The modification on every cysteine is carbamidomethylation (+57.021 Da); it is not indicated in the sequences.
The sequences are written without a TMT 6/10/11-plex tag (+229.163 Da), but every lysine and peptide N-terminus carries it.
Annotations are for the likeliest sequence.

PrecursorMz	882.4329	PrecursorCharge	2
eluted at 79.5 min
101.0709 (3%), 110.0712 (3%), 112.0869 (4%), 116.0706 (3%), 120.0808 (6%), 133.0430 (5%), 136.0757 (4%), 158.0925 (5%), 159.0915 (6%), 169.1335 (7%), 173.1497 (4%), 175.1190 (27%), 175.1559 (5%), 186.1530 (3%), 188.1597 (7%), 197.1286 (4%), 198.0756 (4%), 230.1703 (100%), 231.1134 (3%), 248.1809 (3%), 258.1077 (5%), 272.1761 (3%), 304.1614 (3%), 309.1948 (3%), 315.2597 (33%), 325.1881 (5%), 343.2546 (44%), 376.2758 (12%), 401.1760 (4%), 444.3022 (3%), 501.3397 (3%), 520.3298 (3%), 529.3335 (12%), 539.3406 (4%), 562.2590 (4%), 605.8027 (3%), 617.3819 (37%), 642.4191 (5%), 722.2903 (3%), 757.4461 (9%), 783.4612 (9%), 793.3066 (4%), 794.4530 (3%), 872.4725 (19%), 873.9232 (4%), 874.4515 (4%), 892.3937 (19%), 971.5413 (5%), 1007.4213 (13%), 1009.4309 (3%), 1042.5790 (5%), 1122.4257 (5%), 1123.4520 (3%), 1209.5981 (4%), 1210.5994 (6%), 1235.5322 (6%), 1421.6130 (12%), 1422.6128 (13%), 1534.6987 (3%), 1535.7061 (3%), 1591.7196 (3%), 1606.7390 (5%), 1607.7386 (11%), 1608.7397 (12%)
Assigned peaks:
175.1190 y1 +R
304.1614 y2 +E
562.2590 y5 +SGN
722.2903 y6 +C
892.3937 y8 +VA
1007.4213 y9 +D
1235.5322 y11 +LD
1421.6130 y12 +W
343.2546 b1 +I
529.3335 b2 +W
642.4191 b3 +L
757.4461 b4 +D
872.4725 b5 +D
971.5413 b6 +V
1042.5790 b7 +A
158.0925 y1-NH3
401.1760 y3-NH3
315.2597 a1
501.3397 a2
873.9232 prec-NH3^2
112.0869 imm. R-NH3
133.0430 imm. C(cam)
159.0915 imm. W
230.1703 whole tag
1422.6128 y12 isotope
Candidate peptides:
1) IWLDDVACSGNER 0.99
Mods: only the fixed ones; Calculated mass: 1762.8511 Da; Precursor error: +0.1 ppm; Explained intensity: 63%; Backbone bonds with an ion: 10 of 12; Source protein: Apoptosis inhibitor of macrophage (CD5L, W8VYQ1); Location: 300-312; Protein's organism: Canis lupus; Measured neutral mass: 1762.851 Da

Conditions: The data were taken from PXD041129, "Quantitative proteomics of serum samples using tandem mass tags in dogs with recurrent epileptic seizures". Origin (species): Canis lupus. Recorded for this sample: material: serum. The digestion used trypsin. Tandem mass spectra were obtained on Q Exactive.